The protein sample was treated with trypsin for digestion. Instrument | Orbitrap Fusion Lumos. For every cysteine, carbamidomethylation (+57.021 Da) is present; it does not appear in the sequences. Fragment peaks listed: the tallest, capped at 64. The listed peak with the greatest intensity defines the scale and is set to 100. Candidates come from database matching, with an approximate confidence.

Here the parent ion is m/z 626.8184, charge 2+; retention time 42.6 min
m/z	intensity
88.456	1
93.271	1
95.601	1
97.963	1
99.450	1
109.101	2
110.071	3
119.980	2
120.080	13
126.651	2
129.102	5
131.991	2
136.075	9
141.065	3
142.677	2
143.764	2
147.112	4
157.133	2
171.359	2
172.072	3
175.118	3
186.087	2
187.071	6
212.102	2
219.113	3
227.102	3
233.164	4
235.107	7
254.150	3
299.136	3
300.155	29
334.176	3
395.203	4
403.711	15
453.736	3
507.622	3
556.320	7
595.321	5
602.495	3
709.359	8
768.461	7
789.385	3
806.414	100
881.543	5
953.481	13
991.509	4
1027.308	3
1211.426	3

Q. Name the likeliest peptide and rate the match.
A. ADLFPNSIYGR, secure, 99%

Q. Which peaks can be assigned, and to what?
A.
m/z 120.080: imm. F
m/z 136.075: imm. Y
m/z 175.118: y1
m/z 187.071: b2
m/z 212.102: PN internal
m/z 299.136: PNS internal
m/z 300.155: b3
m/z 334.176: IYG internal
m/z 395.203: y3
m/z 403.711: y7^2+
m/z 595.321: y5
m/z 709.359: y6
m/z 789.385: y7-NH3
m/z 806.414: y7
m/z 953.481: y8

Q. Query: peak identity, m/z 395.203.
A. The peak at m/z 395.203 is assigned to y3, which represents the last 3 residues (YGR), charge 1+.